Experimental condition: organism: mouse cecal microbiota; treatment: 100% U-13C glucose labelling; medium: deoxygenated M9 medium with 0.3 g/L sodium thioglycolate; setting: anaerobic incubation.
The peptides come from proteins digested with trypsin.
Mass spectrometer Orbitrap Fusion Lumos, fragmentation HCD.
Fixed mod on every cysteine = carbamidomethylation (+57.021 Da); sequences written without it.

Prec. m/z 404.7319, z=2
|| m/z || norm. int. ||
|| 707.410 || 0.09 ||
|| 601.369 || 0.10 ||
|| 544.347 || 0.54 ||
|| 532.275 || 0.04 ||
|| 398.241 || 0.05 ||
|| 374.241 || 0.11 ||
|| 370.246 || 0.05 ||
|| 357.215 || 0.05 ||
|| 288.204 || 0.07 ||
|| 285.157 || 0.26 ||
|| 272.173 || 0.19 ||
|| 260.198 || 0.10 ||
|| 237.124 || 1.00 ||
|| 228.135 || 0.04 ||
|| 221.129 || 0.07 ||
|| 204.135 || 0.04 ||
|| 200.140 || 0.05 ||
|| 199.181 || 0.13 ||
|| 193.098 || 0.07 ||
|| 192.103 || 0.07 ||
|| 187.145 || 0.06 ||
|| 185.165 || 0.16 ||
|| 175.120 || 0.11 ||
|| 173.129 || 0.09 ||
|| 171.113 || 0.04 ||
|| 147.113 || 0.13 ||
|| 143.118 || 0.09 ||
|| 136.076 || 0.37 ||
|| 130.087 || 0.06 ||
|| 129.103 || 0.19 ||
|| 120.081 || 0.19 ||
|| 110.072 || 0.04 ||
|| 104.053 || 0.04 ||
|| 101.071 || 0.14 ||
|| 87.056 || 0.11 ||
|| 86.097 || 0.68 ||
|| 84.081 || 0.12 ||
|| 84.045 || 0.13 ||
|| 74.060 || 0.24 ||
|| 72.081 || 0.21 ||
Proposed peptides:
1. TYGLIGGK (prob. 98%)
Modifications: none; Elemental formula: C37H61N9O11; Theoretical neutral mass: 807.4491 Da; Precursor mass error: +0.2 ppm; Cleavages seen: 5 of 7; Observed mass: 807.449 Da
Peak annotations: 237.124 [a2] | 86.097 [immonium L/I] | 544.347 [y6] | 136.076 [immonium Y] | 74.060 [a1] | 129.103 [y1-H2O] | 147.113 [y1] | 84.081 [immonium K-NH3] | 374.241 [y4] | 143.118 [int(GL-CO)] | 707.410 [y7] | 130.087 [y1-NH3] | 357.215 [y4-NH3] | 228.135 [int(IGG)] | 171.113 [int(GL)] | 204.135 [y2]